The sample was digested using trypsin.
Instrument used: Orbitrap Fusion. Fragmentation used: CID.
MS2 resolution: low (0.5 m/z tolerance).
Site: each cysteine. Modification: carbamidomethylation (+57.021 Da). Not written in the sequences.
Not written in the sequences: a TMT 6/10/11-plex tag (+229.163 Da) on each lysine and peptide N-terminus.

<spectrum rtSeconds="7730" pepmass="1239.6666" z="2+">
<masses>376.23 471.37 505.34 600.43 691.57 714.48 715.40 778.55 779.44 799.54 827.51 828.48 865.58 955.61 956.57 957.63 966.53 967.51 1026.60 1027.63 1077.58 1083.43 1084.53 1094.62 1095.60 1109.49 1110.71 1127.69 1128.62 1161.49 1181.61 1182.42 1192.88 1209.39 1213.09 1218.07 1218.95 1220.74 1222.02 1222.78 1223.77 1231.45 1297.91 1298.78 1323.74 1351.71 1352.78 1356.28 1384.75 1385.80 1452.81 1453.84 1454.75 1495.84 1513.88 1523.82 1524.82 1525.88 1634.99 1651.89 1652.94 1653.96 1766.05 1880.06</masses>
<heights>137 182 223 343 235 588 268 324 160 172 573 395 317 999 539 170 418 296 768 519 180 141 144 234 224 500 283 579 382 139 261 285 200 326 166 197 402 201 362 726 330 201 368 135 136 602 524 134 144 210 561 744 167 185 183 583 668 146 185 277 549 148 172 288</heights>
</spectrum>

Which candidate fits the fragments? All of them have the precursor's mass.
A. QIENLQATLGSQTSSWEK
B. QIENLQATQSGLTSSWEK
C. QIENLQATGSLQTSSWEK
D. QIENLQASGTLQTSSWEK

Result: A, QIENLQATLGSQTSSWEK. Number of matched b and y ions: 21 for A, 18 for B, 19 for C and 17 for D.

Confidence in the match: 99%
Assignments:
376.23  y1
505.34  y2
691.57  y3
778.55  y4
865.58  y5
966.53  y6
1094.62  y7
1181.61  y8
1351.71  y10
1452.81  y11
1523.82  y12
1651.89  y13
471.37  b2
600.43  b3
714.48  b4
827.51  b5
955.61  b6
1026.60  b7
1127.69  b8
1297.91  b10
1384.75  b11
1077.58  y7-NH3
1220.74  y9-H2O
1222.78  b9-H2O
1495.84  b12-NH3
799.54  a5
715.40  b4 isotope
779.44  y4 isotope
828.48  b5 isotope
956.57  b6 isotope
967.51  y6 isotope
1027.63  b7 isotope
1128.62  b8 isotope
1223.77  b9-H2O isotope
1298.78  b10 isotope
1352.78  y10 isotope
1524.82  y12 isotope